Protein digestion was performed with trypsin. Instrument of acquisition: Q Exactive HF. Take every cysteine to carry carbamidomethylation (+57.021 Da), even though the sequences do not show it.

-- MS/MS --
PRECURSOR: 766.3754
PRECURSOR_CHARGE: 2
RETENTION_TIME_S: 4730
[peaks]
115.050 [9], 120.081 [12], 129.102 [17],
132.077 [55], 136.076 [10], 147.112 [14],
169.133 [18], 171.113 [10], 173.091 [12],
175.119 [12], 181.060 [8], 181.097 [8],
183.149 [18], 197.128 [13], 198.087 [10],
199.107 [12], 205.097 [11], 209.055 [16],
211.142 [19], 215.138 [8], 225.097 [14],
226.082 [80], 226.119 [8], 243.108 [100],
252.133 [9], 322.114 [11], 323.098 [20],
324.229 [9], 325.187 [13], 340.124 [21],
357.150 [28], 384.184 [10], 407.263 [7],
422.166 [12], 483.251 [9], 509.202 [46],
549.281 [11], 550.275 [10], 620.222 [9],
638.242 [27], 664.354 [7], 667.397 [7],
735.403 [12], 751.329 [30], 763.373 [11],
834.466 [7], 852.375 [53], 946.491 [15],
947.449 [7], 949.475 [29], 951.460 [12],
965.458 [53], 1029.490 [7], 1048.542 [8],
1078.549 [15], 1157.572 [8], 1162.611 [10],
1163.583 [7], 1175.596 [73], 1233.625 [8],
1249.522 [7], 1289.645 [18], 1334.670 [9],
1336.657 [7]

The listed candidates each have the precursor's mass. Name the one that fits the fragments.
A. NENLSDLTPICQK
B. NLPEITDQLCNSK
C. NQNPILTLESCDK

C, that is, NQNPILTLESCDK. Count of matched b and y ions: 1 for A, 4 for B and 12 for C.

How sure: 0.99
Peak identities: 129.102 [y1-H2O], 147.112 [y1], 183.149 [int. PI-CO], 197.128 [int. LT-H2O], 211.142 [int. PI], 215.138 [int. LT], 225.097 [b2-H2O], 226.082 [b2-NH3], 243.108 [b2], 324.229 [int. PIL], 325.187 [int. NPI], 340.124 [b3-NH3], 357.150 [b3], 422.166 [y3], 509.202 [y4], 549.281 [b5-H2O], 638.242 [y5], 667.397 [int. PILTLE], 751.329 [y6], 852.375 [y7], 947.449 [y8-H2O], 965.458 [y8], 1078.549 [y9], 1157.572 [y10-H2O], 1175.596 [y10], 1289.645 [y11]